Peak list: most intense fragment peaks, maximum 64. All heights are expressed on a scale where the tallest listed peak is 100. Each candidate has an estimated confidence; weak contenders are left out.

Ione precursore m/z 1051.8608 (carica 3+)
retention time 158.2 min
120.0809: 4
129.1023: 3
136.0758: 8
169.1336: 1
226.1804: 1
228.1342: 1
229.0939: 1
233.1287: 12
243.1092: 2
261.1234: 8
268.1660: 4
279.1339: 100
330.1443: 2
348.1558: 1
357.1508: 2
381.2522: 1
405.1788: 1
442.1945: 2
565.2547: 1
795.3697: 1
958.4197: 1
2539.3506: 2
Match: YPSYGLNYYQQKPVALINNQFLPYPY
P(correct): 60%
Neutral mass: 3152.561 Da
Peak labels:
- y2, 279.1339
- a2, 233.1287
- b2, 261.1234
- imm Y, 136.0758
- imm F, 120.0809
- internal-PVA, 268.1660
- internal-NNQ, 357.1508
- b2-H2O, 243.1092
- b3-H2O, 330.1443
- y3, 442.1945
- internal-PVAL, 381.2522
- b8, 958.4197
- b3, 348.1558
- internal-LN, 228.1342
- b7, 795.3697
- internal-NN, 229.0939
- internal-PSYG, 405.1788

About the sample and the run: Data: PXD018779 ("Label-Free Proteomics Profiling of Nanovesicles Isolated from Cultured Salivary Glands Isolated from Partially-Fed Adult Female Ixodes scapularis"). Sample species: Ixodes scapularis. The protease here was trypsin. Instrument | Q Exactive HF.